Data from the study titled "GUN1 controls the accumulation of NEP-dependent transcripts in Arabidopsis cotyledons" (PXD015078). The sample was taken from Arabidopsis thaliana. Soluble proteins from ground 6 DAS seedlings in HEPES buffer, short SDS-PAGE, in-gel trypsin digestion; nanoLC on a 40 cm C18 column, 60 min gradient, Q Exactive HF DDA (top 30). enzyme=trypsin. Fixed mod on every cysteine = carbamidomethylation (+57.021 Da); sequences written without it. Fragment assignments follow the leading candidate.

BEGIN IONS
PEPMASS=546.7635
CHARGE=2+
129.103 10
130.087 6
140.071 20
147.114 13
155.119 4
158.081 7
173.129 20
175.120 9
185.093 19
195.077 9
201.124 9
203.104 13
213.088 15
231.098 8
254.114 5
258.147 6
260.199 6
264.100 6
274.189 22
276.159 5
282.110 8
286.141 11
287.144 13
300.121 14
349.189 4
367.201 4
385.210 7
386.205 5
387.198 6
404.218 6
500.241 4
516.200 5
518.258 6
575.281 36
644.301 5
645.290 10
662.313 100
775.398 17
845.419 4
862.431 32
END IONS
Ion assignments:
- y1, 147.11
- y2, 276.16
- y3, 404.22
- y4, 518.26
- y5, 575.28
- y6, 662.31
- y7, 775.40
- y8, 862.43
- b2, 231.10
- y1-H2O, 129.10
- y1-NH3, 130.09
- y2-H2O, 258.15
- y3-H2O, 386.21
- y6-H2O, 644.30
- y6-NH3, 645.29
- b2-H2O, 213.09
- b3-H2O, 300.12
- b5-H2O, 500.24
- a2, 203.10
- SL-CO internal, 173.13
- SL internal, 201.12
Match: ETSLSGNQEK - 0.99
Modified residues: none | Molecular formula: C43H73N13O20 | Mass error: +2.7 ppm | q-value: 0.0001 | Neutral mass: 1091.512 Da | Residues whose order the peaks leave open: E1-T2